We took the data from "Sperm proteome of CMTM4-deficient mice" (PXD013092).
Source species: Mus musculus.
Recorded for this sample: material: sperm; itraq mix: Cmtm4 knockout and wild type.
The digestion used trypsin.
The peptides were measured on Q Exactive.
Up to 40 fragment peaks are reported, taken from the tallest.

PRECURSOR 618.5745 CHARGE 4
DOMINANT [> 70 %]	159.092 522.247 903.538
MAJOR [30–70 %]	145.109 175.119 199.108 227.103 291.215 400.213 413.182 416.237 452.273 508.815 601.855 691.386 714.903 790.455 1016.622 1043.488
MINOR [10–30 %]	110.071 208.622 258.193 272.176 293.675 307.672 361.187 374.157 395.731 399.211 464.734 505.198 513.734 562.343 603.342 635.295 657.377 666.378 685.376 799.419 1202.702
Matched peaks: 175.119 -> y1, 562.343 -> y3, 691.386 -> y4, 790.455 -> y5, 395.731 -> y5²⁺, 903.538 -> y6, 452.273 -> y6²⁺, 1016.622 -> y7, 508.815 -> y7²⁺, 1202.702 -> y8, 601.855 -> y8²⁺, 666.378 -> y9²⁺, 714.903 -> y10²⁺, 416.237 -> b2, 208.622 -> b2²⁺, 307.672 -> b4²⁺, 685.376 -> b5, 799.419 -> b6, 400.213 -> b6²⁺, 464.734 -> b7²⁺, 1043.488 -> b8, 522.247 -> b8²⁺, 635.295 -> b10²⁺, 657.377 -> y9-H2O²⁺, 399.211 -> b2-NH3, 513.734 -> b8-NH3²⁺, 199.108 -> internal PT, 227.103 -> internal PE, 413.182 -> internal PEW, 159.092 -> imm W, 145.109 -> tag ion
Best hit: [iTRAQ4plex]-RDPTANEDPEWILVEK[iTRAQ4plex]DR
Match probability: 99%
Next best: none in contention
Mods: an iTRAQ 4-plex tag on the N-terminus and an iTRAQ 4-plex tag on K16
Explained intensity: 86%
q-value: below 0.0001
Protein: Reticulocalbin-2 (Rcn2, Q8BP92)
Protein positions: 220-237
Species: Mus musculus
Precursor neutral mass: 2470.269 Da